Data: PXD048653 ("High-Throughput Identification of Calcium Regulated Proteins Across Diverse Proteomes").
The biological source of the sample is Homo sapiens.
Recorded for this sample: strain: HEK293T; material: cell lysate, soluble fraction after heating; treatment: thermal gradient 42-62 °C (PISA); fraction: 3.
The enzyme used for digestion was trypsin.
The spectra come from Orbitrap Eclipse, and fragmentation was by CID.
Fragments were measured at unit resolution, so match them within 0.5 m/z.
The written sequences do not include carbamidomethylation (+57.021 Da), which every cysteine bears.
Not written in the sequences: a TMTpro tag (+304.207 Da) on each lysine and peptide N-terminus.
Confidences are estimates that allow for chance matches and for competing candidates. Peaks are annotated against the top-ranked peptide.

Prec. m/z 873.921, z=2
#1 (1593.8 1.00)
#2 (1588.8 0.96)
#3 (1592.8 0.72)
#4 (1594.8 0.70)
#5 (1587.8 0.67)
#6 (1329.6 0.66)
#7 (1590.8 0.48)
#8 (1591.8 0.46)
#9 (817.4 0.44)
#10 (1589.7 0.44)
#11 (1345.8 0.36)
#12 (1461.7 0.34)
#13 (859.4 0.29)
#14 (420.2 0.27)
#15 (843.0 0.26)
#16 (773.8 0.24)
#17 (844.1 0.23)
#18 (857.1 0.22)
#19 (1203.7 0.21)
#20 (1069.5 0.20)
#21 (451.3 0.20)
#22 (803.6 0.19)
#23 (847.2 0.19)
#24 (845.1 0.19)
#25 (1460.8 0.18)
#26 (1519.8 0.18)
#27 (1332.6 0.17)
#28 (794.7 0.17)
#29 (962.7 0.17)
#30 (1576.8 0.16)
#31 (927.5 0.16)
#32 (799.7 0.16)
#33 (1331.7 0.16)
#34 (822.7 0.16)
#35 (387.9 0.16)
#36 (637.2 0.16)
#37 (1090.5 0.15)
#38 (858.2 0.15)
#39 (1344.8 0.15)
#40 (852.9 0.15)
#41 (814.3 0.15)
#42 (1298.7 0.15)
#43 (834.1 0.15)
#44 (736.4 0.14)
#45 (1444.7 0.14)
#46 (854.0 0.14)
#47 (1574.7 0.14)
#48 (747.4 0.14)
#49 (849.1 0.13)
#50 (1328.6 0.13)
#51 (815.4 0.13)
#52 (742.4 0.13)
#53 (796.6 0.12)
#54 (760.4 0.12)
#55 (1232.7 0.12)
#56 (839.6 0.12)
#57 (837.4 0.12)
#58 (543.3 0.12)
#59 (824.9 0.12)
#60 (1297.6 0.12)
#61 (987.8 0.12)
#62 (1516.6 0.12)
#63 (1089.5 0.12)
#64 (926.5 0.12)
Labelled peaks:
- b1, 420.2
- y6, 822.7
Proposed peptide: DMENMYIEELR, probability 90%
Modified residues: only the fixed ones; Chemical formula: C68[13C]7H120N16[15N]2O25S2; Theoretical neutral mass: 1745.8289 Da; Matched intensity: 3%; Cleavages seen: 2 of 10; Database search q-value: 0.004; Taxon: Homo sapiens; Observed mass: 1745.827 Da